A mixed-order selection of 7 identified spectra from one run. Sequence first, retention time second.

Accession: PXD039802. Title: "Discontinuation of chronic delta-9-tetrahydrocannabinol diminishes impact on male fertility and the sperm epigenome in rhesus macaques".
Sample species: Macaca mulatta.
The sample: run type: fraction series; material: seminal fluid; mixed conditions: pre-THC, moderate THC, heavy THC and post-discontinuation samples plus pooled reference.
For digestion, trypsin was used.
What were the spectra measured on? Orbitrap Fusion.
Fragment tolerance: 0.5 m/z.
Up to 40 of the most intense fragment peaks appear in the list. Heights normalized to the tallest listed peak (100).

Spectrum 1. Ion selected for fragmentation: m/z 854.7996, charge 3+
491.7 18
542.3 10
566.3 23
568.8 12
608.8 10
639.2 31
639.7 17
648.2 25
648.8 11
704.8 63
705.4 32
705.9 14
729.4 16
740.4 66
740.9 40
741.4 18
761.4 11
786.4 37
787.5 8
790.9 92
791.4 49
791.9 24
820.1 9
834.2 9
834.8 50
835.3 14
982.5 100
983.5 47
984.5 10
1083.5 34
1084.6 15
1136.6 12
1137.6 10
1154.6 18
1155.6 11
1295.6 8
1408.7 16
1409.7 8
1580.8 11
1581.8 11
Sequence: (tmtpro)-TEIIC(cam)C(cam)TLIATPVGYDK(tmtpro)
Assignment confidence: firm, 99%
Explained peaks:
491.7 18 y6 2+
542.3 10 y7 2+
566.3 23 y2
568.8 12 y8-H2O 2+
608.8 10 none
639.2 31 b8-H2O 2+
639.7 17 none
648.2 25 none
648.8 11 b8 2+
704.8 63 b9 2+
705.4 32 none
705.9 14 none
729.4 16 y3
740.4 66 b10 2+
740.9 40 none
741.4 18 none
761.4 11 b4
786.4 37 y4
787.5 8 y4 isotope
790.9 92 b11 2+
791.4 49 none
791.9 24 none
820.1 9 none
834.2 9 none
834.8 50 none
835.3 14 none
982.5 100 y6
983.5 47 y6 isotope
984.5 10 none
1083.5 34 y7
1084.6 15 y7 isotope
1136.6 12 y8-H2O
1137.6 10 y8-H2O isotope
1154.6 18 y8
1155.6 11 y8 isotope
1295.6 8 b8
1408.7 16 b9
1409.7 8 b9 isotope
1580.8 11 b11
1581.8 11 b11 isotope
Recorded at 97.9 min

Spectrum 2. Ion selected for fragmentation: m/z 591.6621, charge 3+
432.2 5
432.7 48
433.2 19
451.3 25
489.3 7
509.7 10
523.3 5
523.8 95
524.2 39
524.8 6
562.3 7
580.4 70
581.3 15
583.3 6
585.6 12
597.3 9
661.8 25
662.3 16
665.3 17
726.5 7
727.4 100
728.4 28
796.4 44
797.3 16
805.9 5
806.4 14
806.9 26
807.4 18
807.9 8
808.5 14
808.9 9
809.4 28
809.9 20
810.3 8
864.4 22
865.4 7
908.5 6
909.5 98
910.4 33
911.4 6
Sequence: (tmtpro)-AMSAMIHFEK(tmtpro)
Assignment confidence: firm, 99%
Explained peaks:
432.2 5 none
432.7 48 y4 2+
433.2 19 none
451.3 25 y1
489.3 7 none
509.7 10 none
523.3 5 none
523.8 95 b7 2+
524.2 39 none
524.8 6 none
562.3 7 y2-H2O
580.4 70 y2
581.3 15 y2 isotope
583.3 6 none
585.6 12 parent-H2O 3+
597.3 9 b8 2+
661.8 25 b9 2+
662.3 16 none
665.3 17 b4
726.5 7 none
727.4 100 y3
728.4 28 y3 isotope
796.4 44 b5
797.3 16 b5 isotope
805.9 5 none
806.4 14 none
806.9 26 none
807.4 18 none
807.9 8 none
808.5 14 none
808.9 9 none
809.4 28 none
809.9 20 none
810.3 8 none
864.4 22 y4
865.4 7 y4 isotope
908.5 6 none
909.5 98 b6
910.4 33 b6 isotope
911.4 6 none
Recorded at 72.3 min

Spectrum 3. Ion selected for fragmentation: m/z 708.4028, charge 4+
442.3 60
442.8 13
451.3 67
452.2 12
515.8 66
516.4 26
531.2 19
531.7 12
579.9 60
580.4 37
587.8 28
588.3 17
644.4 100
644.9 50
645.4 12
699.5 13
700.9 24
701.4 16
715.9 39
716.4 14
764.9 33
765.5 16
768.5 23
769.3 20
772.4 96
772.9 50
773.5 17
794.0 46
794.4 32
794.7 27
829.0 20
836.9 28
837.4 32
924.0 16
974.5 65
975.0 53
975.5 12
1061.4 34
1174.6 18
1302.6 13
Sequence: (tmtpro)-FSTEYELQQLEQFK(tmtpro)K(tmtpro)
Assignment confidence: firm, 99%
Explained peaks:
442.3 60 y2 2+
442.8 13 none
451.3 67 y1
452.2 12 none
515.8 66 y3 2+
516.4 26 none
531.2 19 b6 2+
531.7 12 none
579.9 60 y4 2+
580.4 37 none
587.8 28 b7 2+
588.3 17 none
644.4 100 y5 2+
644.9 50 none
645.4 12 none
699.5 13 none
700.9 24 y6 2+
701.4 16 none
715.9 39 b9 2+
716.4 14 none
764.9 33 y7 2+ or y13 3+
765.5 16 none
768.5 23 none
769.3 20 none
772.4 96 b10 2+
772.9 50 none
773.5 17 none
794.0 46 y14 3+
794.4 32 none
794.7 27 none
829.0 20 y8 2+
836.9 28 none
837.4 32 b11 2+
924.0 16 none
974.5 65 b13 2+
975.0 53 none
975.5 12 none
1061.4 34 b6
1174.6 18 b7
1302.6 13 b8
Recorded at 95.1 min

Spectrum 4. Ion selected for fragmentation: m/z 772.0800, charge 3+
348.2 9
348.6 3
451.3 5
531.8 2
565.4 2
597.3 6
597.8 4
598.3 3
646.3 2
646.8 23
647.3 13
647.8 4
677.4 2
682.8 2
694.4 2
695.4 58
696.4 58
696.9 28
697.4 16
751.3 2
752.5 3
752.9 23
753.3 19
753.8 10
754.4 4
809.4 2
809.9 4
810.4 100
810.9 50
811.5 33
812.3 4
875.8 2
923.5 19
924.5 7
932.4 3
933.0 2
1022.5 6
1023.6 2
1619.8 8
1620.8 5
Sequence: (tmtpro)-AHFDTWMVVLDPM(ox)K(tmtpro)
Assignment confidence: firm, 99%
Explained peaks:
348.2 9 y3 2+ or a1
348.6 3 none
451.3 5 y1
531.8 2 none
565.4 2 none
597.3 6 b7 2+
597.8 4 none
598.3 3 none
646.3 2 none
646.8 23 b8 2+
647.3 13 none
647.8 4 none
677.4 2 y3-H2O
682.8 2 none
694.4 2 none
695.4 58 y3
696.4 58 none
696.9 28 none
697.4 16 none
751.3 2 none
752.5 3 none
752.9 23 b10 2+
753.3 19 none
753.8 10 none
754.4 4 none
809.4 2 none
809.9 4 none
810.4 100 y4
810.9 50 b11 2+
811.5 33 none
812.3 4 none
875.8 2 none
923.5 19 y5
924.5 7 y5 isotope
932.4 3 b13 2+
933.0 2 none
1022.5 6 y6
1023.6 2 y6 isotope
1619.8 8 b11
1620.8 5 b11 isotope
Recorded at 96.3 min

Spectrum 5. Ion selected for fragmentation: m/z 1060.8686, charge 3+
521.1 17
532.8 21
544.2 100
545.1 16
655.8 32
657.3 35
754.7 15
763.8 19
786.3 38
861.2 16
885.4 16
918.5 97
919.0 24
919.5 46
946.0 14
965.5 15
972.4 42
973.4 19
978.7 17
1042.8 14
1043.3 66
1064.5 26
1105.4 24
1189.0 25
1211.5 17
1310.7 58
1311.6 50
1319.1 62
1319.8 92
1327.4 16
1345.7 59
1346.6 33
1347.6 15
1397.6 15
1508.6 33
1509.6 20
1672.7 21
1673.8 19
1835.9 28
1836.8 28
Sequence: (tmtpro)-EIMASEVFVSFQYPEFSVELPNTGR
Assignment confidence: firm, 99%
Explained peaks:
521.1 17 none
532.8 21 b7 2+
544.2 100 y5
545.1 16 y5 isotope
655.8 32 b9 2+
657.3 35 y6
754.7 15 y13 2+
763.8 19 none
786.3 38 y7
861.2 16 none
885.4 16 y8
918.5 97 b13 2+
919.0 24 none
919.5 46 none
946.0 14 none
965.5 15 b6
972.4 42 y9
973.4 19 y9 isotope
978.7 17 none
1042.8 14 none
1043.3 66 none
1064.5 26 b7
1105.4 24 b16 2+
1189.0 25 b18-H2O 2+
1211.5 17 b8
1310.7 58 b9
1311.6 50 b9 isotope
1319.1 62 b20 2+
1319.8 92 none
1327.4 16 none
1345.7 59 y12
1346.6 33 y12 isotope
1347.6 15 none
1397.6 15 b10
1508.6 33 y13
1509.6 20 y13 isotope
1672.7 21 b12
1673.8 19 b12 isotope
1835.9 28 b13
1836.8 28 b13 isotope
Recorded at 120.2 min

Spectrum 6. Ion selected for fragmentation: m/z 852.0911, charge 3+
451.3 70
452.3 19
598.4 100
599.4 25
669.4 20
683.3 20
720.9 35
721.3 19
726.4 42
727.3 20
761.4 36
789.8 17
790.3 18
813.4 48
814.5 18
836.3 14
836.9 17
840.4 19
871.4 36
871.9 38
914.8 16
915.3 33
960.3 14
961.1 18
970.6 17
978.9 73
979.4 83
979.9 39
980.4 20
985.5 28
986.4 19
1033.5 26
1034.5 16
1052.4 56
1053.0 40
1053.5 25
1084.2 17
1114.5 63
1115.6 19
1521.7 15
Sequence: (tmtpro)-C(cam)AFSSQEPYFGYSGAFK(tmtpro)
Assignment confidence: firm, 99%
Explained peaks:
451.3 70 y1
452.3 19 y1 isotope
598.4 100 y2
599.4 25 y2 isotope
669.4 20 y3
683.3 20 b3
720.9 35 y10 2+
721.3 19 none
726.4 42 y4
727.3 20 y4 isotope
761.4 36 b10 2+
789.8 17 none
790.3 18 b11 2+
813.4 48 y5
814.5 18 y5 isotope
836.3 14 none
836.9 17 none
840.4 19 none
871.4 36 none
871.9 38 b12 2+
914.8 16 none
915.3 33 b13 2+
960.3 14 none
961.1 18 none
970.6 17 none
978.9 73 none
979.4 83 b15 2+
979.9 39 none
980.4 20 none
985.5 28 b6
986.4 19 b6 isotope
1033.5 26 y7
1034.5 16 y7 isotope
1052.4 56 b16 2+
1053.0 40 none
1053.5 25 none
1084.2 17 none
1114.5 63 b7
1115.6 19 b7 isotope
1521.7 15 b10
Recorded at 91.7 min

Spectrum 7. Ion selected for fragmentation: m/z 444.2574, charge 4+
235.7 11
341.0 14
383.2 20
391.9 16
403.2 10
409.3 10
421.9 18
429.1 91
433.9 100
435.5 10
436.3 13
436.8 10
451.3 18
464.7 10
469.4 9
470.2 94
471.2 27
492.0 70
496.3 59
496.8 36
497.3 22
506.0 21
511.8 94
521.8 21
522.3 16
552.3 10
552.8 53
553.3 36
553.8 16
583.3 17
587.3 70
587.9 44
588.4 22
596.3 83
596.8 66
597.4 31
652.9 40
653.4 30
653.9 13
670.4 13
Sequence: (tmtpro)-NRPGVYISLSAHR
Assignment confidence: firm, 99%
Explained peaks:
235.7 11 y4 2+
341.0 14 none
383.2 20 y3
391.9 16 none
403.2 10 none
409.3 10 none
421.9 18 none
429.1 91 none
433.9 100 none
435.5 10 none
436.3 13 none
436.8 10 none
451.3 18 none
464.7 10 none
469.4 9 none
470.2 94 y4
471.2 27 y4 isotope
492.0 70 none
496.3 59 b6 2+
496.8 36 none
497.3 22 none
506.0 21 none
511.8 94 none
521.8 21 none
522.3 16 none
552.3 10 none
552.8 53 b7 2+
553.3 36 none
553.8 16 none
583.3 17 y5
587.3 70 none
587.9 44 none
588.4 22 none
596.3 83 b8 2+
596.8 66 none
597.4 31 none
652.9 40 b9 2+
653.4 30 none
653.9 13 none
670.4 13 y6
Recorded at 46.3 min